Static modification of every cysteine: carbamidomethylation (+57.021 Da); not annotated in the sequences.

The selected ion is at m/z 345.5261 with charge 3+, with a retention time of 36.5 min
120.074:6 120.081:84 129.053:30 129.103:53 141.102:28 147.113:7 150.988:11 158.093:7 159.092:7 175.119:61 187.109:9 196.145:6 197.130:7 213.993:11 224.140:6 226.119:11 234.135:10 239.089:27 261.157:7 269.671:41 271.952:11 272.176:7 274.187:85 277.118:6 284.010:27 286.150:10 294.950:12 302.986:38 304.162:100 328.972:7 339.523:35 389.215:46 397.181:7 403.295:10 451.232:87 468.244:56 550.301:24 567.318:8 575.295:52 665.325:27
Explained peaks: y1 (175.12), y2 (304.16), y3 (451.23), y3++ (226.12), y4 (550.30), y5 (665.33), y1-NH3 (158.09), y2-H2O (286.15), b2-H2O (224.14), b4-NH3 (468.24), b4-H2O++ (234.14), b5-NH3 (567.32), precursor-H2O+++ (339.52), internal FE (277.12), Imm-F (120.08)
Proposed sequence: QLKDVFER, 99%
Mods: none
Formula: C46H75N13O14
Theoretical neutral mass: 1033.5556 Da
Intensity explained: 49%
Cleavages seen: 5 of 7
Protein's organism: Homo sapiens
Neutral mass: 1033.556 Da
Order not shown by the fragments: Q1-K3

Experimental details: The sample was obtained from Homo sapiens. enzyme=trypsin. The data were collected using HCD fragmentation.